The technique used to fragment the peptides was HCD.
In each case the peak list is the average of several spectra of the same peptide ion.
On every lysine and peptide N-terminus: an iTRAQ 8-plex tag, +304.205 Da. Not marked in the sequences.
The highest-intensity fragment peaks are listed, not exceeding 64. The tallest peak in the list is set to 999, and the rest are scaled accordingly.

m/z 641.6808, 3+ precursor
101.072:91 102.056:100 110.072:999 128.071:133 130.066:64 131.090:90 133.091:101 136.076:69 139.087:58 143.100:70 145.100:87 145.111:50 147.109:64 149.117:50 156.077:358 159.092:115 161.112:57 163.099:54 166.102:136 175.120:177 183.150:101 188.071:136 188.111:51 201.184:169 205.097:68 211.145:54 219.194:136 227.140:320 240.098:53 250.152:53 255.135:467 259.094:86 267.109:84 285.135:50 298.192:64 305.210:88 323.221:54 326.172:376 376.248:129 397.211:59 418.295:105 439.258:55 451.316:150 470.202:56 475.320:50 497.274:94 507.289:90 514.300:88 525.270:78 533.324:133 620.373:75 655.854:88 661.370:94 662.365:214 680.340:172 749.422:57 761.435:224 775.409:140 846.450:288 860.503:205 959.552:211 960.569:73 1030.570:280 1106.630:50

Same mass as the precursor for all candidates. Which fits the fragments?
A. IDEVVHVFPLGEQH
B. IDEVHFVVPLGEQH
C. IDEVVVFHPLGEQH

Which one? C, IDEVVVFHPLGEQH. Matching b and y ions: 8 for A, 7 for B and 10 for C.

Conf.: high, 99%
Ion assignments: 110.07 is immonium H | 156.08 is y1 | 761.44 is b4 | 662.37 is b3 | 959.55 is b6 | 860.50 is b5 | 680.34 is y6 | 533.32 is b2 | 418.30 is b1 | 102.06 is immonium E | 101.07 is immonium Q | 305.21 is whole tag | 267.11 is y2-17 | 525.27 is internal PLGEQ | 960.57 is b6 isotope | 397.21 is internal PLGE | 470.20 is y4 | 1106.63 is b7